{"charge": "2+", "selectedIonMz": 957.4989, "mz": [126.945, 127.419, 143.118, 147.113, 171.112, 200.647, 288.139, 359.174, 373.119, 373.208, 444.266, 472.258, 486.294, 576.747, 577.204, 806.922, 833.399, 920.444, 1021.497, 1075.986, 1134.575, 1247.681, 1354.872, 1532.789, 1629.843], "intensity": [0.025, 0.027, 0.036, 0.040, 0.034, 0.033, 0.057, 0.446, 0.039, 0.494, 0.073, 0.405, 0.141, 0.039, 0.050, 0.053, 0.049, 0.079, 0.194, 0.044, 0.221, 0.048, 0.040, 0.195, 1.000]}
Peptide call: AVNPPTSLLTSSVTENQR
Assignment confidence: very likely, 90%
PTMs: none; Theoretical neutral mass: 1912.9854 Da; Mass error: -1.1 ppm; Species: Trichoplusia ni; Neutral mass: 1912.983 Da
Peak annotations:
1629.843 y15
1134.575 y10
1532.789 y14
1021.497 y9
920.444 y8
143.118 a2
171.112 b2

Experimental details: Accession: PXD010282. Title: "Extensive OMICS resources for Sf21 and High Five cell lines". Species in the dataset: Spodoptera frugiperda and Trichoplusia ni. Experimental condition: strain: High Five; material: cells; extract: tryptic peptides, high pH reversed-phase prefractionated; method: MaxQuant Andromeda peak list, HCD FTMS. Digestion: trypsin. Where isotope peaks gave a fragment's charge, it was converted to its singly charged m/z.